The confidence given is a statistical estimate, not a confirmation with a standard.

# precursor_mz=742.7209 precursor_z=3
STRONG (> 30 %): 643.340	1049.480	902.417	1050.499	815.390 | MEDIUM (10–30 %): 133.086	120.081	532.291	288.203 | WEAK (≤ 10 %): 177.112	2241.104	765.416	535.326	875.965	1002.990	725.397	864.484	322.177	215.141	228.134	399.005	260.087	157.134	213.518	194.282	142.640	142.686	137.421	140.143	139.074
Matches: {"LTDQPPLVQAIFSGDPEEIR selected as M+1": "90%"}
Explained intensity: 69%
Bonds covered: 8 of 19
Organism: Homo sapiens
Measured neutral mass: 2225.141 Da (M+1 peak)
Order not fixed by the main ion series: L1-T2, D3-L7, Q9-I11, G14-D15, P16-E18, I19-R20
Explained peaks: y2 = 288.203, y5 = 643.340, y5 2+ = 322.177, y7 = 815.390, y8 = 902.417, y9 = 1049.480, b2 = 215.141, b7 = 765.416, b8 = 864.484, y16-NH3 2+ = 875.965, internal VQ = 228.134, internal SGD = 260.087, internal PPLVQ = 535.326, imm F = 120.081

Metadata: The specimen is from Homo sapiens. Proteins were cut into peptides with trypsin. Fragmentation used: HCD.